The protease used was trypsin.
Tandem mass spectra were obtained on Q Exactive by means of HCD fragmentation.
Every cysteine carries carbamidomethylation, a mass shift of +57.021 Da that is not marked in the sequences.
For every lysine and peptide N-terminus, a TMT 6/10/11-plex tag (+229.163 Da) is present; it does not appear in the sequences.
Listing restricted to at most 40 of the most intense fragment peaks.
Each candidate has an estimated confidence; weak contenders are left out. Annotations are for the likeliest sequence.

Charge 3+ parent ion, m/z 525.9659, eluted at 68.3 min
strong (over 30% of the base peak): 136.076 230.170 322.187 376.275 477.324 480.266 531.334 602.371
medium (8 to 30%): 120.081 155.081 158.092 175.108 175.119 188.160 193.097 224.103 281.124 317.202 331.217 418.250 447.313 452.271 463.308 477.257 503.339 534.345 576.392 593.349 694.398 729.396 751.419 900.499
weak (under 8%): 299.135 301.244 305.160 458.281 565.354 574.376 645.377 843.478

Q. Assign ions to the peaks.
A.
376.275 y1 +K
463.308 y2 +S
534.345 y3 +A
317.202 b1 +S
480.266 b2 +Y
593.349 b3 +I
694.398 b4 +T
751.419 b5 +G
645.377 y4-17
452.271 a2
565.354 a3
136.076 Imm-Y
230.170 intact tag

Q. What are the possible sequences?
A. SYITGYQASK, 99%

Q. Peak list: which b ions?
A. b1, b2, b3, b4 and b5.

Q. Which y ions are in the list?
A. y1, y2 and y3.

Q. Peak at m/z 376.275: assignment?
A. That peak, m/z 376.275, is y1: the last residue (K), charge 1+.

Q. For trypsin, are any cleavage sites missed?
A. None were missed.